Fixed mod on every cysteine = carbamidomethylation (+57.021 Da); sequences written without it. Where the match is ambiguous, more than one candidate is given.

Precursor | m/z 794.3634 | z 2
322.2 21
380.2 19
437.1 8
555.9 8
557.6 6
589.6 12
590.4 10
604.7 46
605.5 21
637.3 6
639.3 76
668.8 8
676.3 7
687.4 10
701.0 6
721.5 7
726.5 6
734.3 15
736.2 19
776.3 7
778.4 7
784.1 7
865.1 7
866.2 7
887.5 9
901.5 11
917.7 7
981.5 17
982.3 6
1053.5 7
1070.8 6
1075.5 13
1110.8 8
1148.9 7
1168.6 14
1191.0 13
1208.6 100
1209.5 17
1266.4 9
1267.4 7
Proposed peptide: VLS[+79.9663]PPLS[+79.9663]PSLDFR
Est. probability: 98%
Other candidates: n/a
Chemical formula: C66H108N16O25P2 | Explained intensity: 64% | Cleavages seen: 6 of 12 | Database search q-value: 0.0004 | Neutral mass: 1586.712 Da
Marked peaks:
322.2 21 y2
380.2 19 b3
437.1 8 y3
555.9 8 y10-H3PO4 2+
557.6 6 none
589.6 12 none
590.4 10 none
604.7 46 y10 2+
605.5 21 none
637.3 6 y5
639.3 76 y11-H3PO4 2+
668.8 8 none
676.3 7 none
687.4 10 b6
701.0 6 none
721.5 7 none
726.5 6 none
734.3 15 y6
736.2 19 none
776.3 7 none
778.4 7 none
784.1 7 none
865.1 7 none
866.2 7 none
887.5 9 none
901.5 11 y7
917.7 7 none
981.5 17 none
982.3 6 none
1053.5 7 b10-H3PO4
1070.8 6 none
1075.5 13 none
1110.8 8 y10-H3PO4
1148.9 7 none
1168.6 14 b11-H3PO4
1191.0 13 none
1208.6 100 y10
1209.5 17 y10 isotope
1266.4 9 b11
1267.4 7 b11 isotope

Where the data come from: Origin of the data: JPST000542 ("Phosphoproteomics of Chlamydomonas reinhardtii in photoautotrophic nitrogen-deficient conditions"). Sample conditions: organism: Chlamydomonas reinhardtii; material: cells; medium: photoautotrophic, nitrogen-deficient, air with 5% CO2. Digested with trypsin. Acquired on LTQ Orbitrap. Fragments were measured at unit resolution, so match them within 0.5 m/z.